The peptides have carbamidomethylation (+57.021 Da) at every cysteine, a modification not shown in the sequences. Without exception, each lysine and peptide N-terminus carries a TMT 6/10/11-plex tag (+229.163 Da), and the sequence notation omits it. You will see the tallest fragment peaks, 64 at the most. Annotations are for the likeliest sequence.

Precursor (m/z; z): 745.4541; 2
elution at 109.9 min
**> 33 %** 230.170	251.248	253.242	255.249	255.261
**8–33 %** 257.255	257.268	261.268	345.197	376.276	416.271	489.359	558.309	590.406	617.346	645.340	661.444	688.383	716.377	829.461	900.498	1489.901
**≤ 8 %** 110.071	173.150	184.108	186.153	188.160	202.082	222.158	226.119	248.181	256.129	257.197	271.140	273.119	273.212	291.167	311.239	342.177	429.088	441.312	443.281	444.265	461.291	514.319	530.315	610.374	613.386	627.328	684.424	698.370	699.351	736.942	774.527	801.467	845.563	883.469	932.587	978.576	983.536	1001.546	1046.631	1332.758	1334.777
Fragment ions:
y1 +K: 376.276
y2 +I: 489.359
y3 +T: 590.406
y4 +A: 661.444
y5 +I: 774.527
y6 +A: 845.563
y8 +NS: 1046.631
b1 +D: 345.197
b2 +V: 444.265
b3 +N: 558.309
b4 +S: 645.340
b5 +A: 716.377
b6 +I: 829.461
b7 +A: 900.498
b8 +T: 1001.546
b4-H2O: 627.328
b5-H2O: 698.370
b5-NH3: 699.351
b7-NH3: 883.469
b8-H2O: 983.536
a2: 416.271
a3: 530.315
a4: 617.346
a5: 688.383
a6: 801.467
precursor-NH3++: 736.942
precursor: 1489.901
NSA internal: 273.119
tag ion: 230.170
Sequence: DVNSAIATIK (0.99)
Molecular formula: C60[13C]8H118N14[15N]2O20 | Precursor mass error: +1.3 ppm | Cleavages seen: 9 of 9 | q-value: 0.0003 | Residues the ladder does not order: none

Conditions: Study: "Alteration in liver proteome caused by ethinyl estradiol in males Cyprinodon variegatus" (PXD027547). The sample material stems from Cyprinodon variegatus. Sample conditions: run type: fraction series; material: liver; sex: male; TMT mix: 5 ethinyl estradiol 100 ng/L pools and 5 solvent control (DMSO) pools; time: 7 days exposure. Proteins were proteolysed with trypsin. The measurements were made on LTQ Orbitrap Elite.